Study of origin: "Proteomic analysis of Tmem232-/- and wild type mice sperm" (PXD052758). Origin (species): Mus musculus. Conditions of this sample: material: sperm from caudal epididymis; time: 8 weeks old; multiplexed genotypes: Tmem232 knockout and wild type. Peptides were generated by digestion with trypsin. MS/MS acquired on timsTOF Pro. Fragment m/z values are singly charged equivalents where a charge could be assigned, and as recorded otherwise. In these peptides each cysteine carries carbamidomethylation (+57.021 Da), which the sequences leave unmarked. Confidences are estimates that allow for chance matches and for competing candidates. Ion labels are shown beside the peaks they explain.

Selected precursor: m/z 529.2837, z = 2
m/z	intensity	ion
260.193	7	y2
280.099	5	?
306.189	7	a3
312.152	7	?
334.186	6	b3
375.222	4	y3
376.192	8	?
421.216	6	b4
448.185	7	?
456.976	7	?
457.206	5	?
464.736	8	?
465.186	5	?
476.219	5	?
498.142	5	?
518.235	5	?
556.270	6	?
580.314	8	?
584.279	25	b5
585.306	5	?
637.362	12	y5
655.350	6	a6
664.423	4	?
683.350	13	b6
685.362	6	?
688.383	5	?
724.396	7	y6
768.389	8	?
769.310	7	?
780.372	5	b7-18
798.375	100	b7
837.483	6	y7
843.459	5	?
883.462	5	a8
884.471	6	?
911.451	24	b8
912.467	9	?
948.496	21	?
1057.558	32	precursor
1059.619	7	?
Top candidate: HT[-18.0106]LSYVDIK [highly likely]
PTMs: dehydration on T2 | Monoisotopic mass: 1056.5604 Da | Error: -7.1 ppm | Explained intensity: 62% | Cleavages seen: 7 of 8 | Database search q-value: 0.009 | Residues whose order the peaks leave open: H1-T2